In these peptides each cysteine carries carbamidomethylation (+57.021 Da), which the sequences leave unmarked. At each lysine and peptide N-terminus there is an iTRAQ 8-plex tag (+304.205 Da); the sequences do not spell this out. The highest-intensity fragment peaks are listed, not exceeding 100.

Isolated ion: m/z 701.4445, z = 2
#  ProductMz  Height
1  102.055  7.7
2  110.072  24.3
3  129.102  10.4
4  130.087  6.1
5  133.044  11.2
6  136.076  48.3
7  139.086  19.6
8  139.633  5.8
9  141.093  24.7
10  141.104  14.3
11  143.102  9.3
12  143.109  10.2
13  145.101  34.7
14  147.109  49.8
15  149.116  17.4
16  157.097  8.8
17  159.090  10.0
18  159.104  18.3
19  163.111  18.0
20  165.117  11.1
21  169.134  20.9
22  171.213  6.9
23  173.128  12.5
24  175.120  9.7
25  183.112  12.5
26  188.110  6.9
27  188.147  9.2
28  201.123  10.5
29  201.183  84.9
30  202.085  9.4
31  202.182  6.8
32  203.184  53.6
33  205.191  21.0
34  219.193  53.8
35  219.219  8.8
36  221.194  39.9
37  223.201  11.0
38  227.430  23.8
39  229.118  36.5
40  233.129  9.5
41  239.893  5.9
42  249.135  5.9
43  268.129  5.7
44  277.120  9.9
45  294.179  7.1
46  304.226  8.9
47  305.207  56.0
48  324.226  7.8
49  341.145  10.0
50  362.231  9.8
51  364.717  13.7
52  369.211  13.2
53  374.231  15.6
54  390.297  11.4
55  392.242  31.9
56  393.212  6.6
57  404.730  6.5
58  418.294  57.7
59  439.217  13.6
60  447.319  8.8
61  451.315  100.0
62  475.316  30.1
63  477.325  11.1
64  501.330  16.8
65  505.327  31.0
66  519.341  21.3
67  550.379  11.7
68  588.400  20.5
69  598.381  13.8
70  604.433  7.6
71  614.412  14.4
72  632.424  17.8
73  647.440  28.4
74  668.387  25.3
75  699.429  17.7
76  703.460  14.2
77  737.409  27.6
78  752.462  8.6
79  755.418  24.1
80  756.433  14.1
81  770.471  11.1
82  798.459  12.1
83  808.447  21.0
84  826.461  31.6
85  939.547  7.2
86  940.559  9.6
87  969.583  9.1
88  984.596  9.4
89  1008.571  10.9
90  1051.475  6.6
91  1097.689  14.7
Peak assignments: 451.315: y1 +K | 598.381: y2 +F | 699.429: y3 +T | 770.471: y4 +A | 984.596: y6 +TL | 418.294: b1 +I | 519.341: b2 +T | 632.424: b3 +L | 703.460: b4 +A | 752.462: y4-H2O | 501.330: b2-H2O | 614.412: b3-H2O | 390.297: a1 | 604.433: a3
Rank 1: ITLATFK
Reliability: firm
Molecular formula: C52[13C]14H112N14[15N]2O16
Theoretical neutral mass: 1400.8853 Da
Error: -7.7 ppm
Explained intensity: 19%
Backbone bonds with an ion: 6 of 6
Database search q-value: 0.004
Neutral mass: 1400.874 Da

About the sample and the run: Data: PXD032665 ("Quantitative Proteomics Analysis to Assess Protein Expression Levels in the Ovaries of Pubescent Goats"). Sample species: Capra hircus. The sample: strain: Anhui white goat; material: ovary; itraq mix: prepubertal and pubertal ovaries. Cleaved with trypsin. The instrument was Q Exactive HF.